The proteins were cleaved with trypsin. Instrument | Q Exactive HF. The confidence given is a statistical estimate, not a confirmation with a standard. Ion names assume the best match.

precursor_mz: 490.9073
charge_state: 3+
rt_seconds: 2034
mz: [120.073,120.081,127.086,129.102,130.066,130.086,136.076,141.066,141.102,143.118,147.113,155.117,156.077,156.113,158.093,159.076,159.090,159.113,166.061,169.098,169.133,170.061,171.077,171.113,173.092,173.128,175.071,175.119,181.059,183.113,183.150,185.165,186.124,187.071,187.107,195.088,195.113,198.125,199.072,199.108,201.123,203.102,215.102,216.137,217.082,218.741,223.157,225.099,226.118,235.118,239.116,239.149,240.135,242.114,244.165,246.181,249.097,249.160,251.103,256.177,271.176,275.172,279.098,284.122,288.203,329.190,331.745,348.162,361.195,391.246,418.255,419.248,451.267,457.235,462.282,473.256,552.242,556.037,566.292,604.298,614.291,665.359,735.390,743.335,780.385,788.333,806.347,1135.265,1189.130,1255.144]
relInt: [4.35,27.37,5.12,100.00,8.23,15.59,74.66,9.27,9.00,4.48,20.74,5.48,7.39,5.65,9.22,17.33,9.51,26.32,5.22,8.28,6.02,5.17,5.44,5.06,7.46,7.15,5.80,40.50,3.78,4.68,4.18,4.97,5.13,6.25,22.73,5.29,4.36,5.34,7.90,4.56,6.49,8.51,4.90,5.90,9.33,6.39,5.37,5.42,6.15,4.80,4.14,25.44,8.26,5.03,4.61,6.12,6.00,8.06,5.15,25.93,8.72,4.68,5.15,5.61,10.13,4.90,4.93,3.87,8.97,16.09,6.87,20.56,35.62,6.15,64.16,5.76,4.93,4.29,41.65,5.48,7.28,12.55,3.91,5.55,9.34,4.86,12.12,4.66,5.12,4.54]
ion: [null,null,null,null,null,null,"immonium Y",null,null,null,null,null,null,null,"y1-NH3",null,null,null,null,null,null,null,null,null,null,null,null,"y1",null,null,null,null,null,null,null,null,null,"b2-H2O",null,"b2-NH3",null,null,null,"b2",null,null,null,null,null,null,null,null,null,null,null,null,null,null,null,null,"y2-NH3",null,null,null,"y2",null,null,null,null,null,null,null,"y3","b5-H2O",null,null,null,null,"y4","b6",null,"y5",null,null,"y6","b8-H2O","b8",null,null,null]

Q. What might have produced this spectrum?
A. KSTASESDVDYLR
ID confidence: high

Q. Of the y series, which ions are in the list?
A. y1, y2, y3, y4, y5 and y6.

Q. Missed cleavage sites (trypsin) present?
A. 1, C-terminal to K1.